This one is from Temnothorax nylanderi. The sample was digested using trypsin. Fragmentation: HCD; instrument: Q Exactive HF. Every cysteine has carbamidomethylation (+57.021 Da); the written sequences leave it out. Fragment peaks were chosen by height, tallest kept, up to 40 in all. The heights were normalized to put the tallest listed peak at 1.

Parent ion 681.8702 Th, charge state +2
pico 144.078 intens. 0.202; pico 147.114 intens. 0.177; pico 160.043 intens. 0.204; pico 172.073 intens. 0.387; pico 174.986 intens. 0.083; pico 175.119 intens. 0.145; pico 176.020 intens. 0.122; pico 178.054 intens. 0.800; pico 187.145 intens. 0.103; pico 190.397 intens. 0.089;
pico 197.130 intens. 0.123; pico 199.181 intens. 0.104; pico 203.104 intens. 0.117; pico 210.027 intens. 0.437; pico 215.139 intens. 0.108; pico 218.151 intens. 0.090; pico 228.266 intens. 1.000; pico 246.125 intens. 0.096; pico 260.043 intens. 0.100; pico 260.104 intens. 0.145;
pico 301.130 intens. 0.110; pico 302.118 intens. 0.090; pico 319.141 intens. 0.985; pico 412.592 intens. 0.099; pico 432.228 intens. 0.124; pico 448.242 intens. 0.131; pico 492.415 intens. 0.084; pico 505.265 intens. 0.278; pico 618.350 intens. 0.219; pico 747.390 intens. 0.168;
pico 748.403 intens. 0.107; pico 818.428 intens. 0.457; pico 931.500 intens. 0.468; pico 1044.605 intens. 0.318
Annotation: 144.078 a2; 147.114 y1; 172.073 b2; 218.151 y2; 301.130 b3-H2O; 302.118 b3-NH3; 319.141 b3; 432.228 b4; 448.242 y4; 505.265 y5; 618.350 y6; 747.390 y7; 818.428 y8; 931.500 y9; 1044.605 y10
Assignment: NGFILAEIGTEAK (prob. 0.99)
Modifications: none; Calculated monoisotopic mass: 1361.7191 Da; Mass error: +5.0 ppm; Matched intensity: 51%; Bonds covered: 10 of 12; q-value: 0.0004; Protein match: Laminin subunit beta-2 (LOC112457466, A0A6J1Q2F6); Protein positions: 2070-2082; Observed mass: 1361.726 Da; Stretches of unproven order: N1-G2, T10-E11